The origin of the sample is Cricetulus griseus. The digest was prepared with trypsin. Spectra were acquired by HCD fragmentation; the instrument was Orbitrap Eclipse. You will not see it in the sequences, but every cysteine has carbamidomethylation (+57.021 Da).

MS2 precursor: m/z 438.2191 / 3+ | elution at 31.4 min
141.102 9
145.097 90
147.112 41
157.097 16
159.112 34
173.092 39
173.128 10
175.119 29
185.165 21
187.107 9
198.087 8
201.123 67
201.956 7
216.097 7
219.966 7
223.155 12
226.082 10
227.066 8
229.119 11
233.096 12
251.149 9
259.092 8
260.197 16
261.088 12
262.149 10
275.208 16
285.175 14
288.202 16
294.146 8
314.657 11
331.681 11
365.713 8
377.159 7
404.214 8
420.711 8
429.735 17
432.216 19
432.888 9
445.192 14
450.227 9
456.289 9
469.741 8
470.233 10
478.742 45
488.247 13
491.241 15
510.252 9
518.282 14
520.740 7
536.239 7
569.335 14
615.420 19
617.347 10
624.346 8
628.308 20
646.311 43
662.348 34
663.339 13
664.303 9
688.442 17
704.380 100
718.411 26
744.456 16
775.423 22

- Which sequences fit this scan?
  1. QDLGGTLHSGAEK - confident

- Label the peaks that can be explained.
  y(10)^2 = 478.74, y(1) = 147.11, y(6) = 628.31, prec-18^3 = 432.22, y(5) = 491.24, y(6)^2 = 314.66, y(10)-17^2 = 470.23, b(2)-18 = 226.08, b(11)-18^2 = 510.25, y(9)^2 = 450.23, b(2)-17 = 227.07, y(10)-18^2 = 469.74, y(4) = 404.21, a(2) = 216.10

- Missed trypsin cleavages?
  Zero.